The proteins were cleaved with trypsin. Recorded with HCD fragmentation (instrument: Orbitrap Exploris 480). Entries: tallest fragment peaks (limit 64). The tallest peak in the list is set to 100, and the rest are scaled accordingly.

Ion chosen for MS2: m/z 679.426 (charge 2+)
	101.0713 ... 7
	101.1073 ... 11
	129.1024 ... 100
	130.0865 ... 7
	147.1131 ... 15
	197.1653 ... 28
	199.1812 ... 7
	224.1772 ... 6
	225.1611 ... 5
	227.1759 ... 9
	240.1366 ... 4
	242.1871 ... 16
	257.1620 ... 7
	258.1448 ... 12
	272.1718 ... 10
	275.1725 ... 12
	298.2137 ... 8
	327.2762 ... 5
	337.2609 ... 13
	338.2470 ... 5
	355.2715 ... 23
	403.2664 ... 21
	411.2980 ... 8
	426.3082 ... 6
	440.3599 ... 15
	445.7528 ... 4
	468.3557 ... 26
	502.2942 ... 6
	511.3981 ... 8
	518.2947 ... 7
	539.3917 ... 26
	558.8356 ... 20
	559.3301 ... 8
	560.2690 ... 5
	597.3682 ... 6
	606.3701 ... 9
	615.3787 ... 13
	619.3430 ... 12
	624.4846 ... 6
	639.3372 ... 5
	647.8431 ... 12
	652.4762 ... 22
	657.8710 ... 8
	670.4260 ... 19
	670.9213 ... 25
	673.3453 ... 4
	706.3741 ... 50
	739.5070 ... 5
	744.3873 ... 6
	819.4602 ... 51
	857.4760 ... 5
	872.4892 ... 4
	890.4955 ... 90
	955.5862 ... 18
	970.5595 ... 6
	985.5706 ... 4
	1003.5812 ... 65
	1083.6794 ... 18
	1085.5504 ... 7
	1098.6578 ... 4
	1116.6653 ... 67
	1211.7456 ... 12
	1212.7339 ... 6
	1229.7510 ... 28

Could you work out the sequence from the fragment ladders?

A neutral mass of 1356.837 Da follows from the precursor at m/z 679.426 with charge 2+.

Starting from water plus a proton (19.018), the y series reads from the C-terminus:
y1 147.1131: +128.0953 = K
y2 275.1725: +128.0594 = Q
y3 403.2664: +128.0939 = K
y4 518.2947: +115.0283 = D
y5 619.3430: +101.0483 = T
y6 706.3741: +87.0311 = S
y7 819.4602: +113.0861 = L/I
y8 890.4955: +71.0353 = A
y9 1003.5812: +113.0857 = L/I
y10 1116.6653: +113.0841 = L/I
y11 1229.7510: +113.0857 = L/I
What remains between the final y ion and the whole peptide (MH+)? 128.09 = K

Reading the b ions from the N-terminus, with a proton (1.007) as the start:
b2 242.1871: +241.1798 = tentatively K + L/I, order unknown
b3 355.2715: +113.0844 = L/I
b4 468.3557: +113.0842 = L/I
b5 539.3917: +71.0360 = A
b6 652.4762: +113.0845 = L/I
b7 739.5070: +87.0308 = S
b9 955.5862: +216.0792 = tentatively C + L/I, or D + T, or E + S, order unknown
b10 1083.6794: +128.0932 = K
b11 1211.7456: +128.0662 = Q
Subtracting water and the last b ion from MH+: 128.09 = K

Match: KLLLAISTDKQK, calculated mass 1356.834 Da. The mass differences alone cannot distinguish L from I.

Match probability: 99%
Peak assignments:
ion	m/z
imm Q	101.0713
a1	101.1073
y1-H2O	129.1024
y1-NH3	130.0865
y1	147.1131
int(LL-CO)	199.1812
b2-H2O	224.1772
b2-NH3	225.1611
int(LL)	227.1759
b2	242.1871
y2-H2O	257.1620
y2-NH3	258.1448
y2	275.1725
int(LLA)	298.2137
a3	327.2762
b3-H2O	337.2609
b3-NH3	338.2470
b3	355.2715
y3	403.2664
int(LLLA)	411.2980
a4	440.3599
y8(2+)	445.7528
b4	468.3557
y9(2+)	502.2942
a5	511.3981
y4	518.2947
b5	539.3917
y10(2+)	558.8356
b11-H2O(2+)	597.3682
b11(2+)	606.3701
y11(2+)	615.3787
y5	619.3430
a6	624.4846
b6	652.4762
precursor-H2O(2+)	670.4260
y6	706.3741
b7	739.5070
y7	819.4602
y8-H2O	872.4892
y8	890.4955
b9	955.5862
y9-H2O	985.5706
y9	1003.5812
b10	1083.6794
y10-H2O	1098.6578
y10	1116.6653
b11	1211.7456
y11-NH3	1212.7339
y11	1229.7510